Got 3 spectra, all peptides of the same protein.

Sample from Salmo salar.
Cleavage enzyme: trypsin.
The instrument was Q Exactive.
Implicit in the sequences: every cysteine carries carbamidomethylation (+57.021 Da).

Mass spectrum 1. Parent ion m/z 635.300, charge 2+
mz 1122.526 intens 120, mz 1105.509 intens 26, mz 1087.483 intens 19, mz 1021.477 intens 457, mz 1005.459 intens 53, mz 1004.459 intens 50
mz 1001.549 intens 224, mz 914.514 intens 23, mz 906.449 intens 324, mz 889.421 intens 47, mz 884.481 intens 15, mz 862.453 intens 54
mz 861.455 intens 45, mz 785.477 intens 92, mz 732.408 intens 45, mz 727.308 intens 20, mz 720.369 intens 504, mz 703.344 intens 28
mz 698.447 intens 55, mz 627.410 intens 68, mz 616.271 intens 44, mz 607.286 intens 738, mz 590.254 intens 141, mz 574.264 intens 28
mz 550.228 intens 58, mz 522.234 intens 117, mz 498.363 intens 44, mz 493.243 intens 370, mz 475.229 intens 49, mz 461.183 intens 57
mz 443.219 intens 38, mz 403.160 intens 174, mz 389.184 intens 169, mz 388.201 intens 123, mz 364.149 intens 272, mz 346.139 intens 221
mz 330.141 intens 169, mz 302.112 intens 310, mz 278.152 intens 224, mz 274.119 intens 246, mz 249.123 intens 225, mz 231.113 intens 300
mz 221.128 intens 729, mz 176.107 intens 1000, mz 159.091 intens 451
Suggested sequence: FTDWINSQMK, 99%
Fragment annotation: immonium W 159.091; a2 221.128; b2-H2O 231.113; b2 249.123; DW-CO internal 274.119; y2 278.152; DW internal 302.112; NSQ internal 330.141; b3-H2O 346.139; b3 364.149; y3-H2O 388.201; y3-NH3 389.184; TDW internal 403.160; NSQM internal 461.183; y4-H2O 475.229; y4 493.243; a4 522.234; b4 550.228; y5-NH3 590.254; y5 607.286; y6-NH3 703.344; y6 720.369; y7-NH3 889.421; y7 906.449; y8 1021.477; y9 1122.526

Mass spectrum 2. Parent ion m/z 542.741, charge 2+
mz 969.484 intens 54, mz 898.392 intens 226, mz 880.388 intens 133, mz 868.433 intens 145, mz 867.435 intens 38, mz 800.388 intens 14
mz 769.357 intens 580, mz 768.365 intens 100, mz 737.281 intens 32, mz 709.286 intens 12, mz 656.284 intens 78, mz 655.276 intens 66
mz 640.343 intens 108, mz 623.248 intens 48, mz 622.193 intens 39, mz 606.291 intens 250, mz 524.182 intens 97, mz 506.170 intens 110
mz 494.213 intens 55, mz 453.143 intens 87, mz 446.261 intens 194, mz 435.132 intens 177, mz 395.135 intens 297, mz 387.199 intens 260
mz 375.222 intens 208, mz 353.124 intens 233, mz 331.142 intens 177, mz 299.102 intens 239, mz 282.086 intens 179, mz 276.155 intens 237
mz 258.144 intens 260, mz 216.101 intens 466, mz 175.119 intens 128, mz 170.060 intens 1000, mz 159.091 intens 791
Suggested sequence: WEYCAVEK, 99%
Fragment annotation: immonium W 159.091; y2-H2O 258.144; y2 276.155; CAV internal 331.142; y3 375.222; YCA internal 395.135; EYC-H2O internal 435.132; y4 446.261; EYC internal 453.143; EYCA internal 524.182; y5 606.291; y6 769.357; y7-H2O 880.388; y7 898.392

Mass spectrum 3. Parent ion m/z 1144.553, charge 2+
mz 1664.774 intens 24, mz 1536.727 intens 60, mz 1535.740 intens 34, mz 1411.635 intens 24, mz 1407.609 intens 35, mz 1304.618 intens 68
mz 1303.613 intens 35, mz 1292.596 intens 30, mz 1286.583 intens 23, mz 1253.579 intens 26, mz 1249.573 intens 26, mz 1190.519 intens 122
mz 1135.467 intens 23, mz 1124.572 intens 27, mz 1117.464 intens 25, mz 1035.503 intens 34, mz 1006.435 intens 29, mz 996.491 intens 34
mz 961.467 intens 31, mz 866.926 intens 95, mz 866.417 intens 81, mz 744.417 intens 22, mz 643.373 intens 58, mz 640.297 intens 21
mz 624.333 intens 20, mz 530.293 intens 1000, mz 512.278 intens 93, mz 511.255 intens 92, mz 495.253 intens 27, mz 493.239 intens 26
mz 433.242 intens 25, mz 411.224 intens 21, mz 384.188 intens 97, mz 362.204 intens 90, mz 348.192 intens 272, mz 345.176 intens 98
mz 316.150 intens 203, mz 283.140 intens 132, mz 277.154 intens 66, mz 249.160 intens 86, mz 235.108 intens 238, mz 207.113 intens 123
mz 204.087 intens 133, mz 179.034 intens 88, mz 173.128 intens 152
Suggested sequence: SFIYIEKDQECMTIPANTK, 99%
Fragment annotation: a2 207.113; b2 235.108; IY-CO internal 249.160; IY internal 277.154; PAN internal 283.140; y3-NH3 345.176; b3 348.192; y3 362.204; PANT internal 384.188; y4 433.242; b4-H2O 493.239; b4 511.255; y5-H2O 512.278; y5 530.293; b5 624.333; y6 643.373; y7 744.417; b8 996.491; y9 1035.503; b9 1124.572; y11 1292.596; y12 1407.609; y13 1535.740; y14 1664.774

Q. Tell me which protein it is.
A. Plasminogen (plg, A0A1S3S8H0).

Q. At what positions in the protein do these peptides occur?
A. SFIYIEKDQECMTIPANTK (62-80), WEYCAVEK (438-445), FTDWINSQMK (793-802).

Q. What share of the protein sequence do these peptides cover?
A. Of the 805 residues in the protein, the peptides cover 37, or 5%.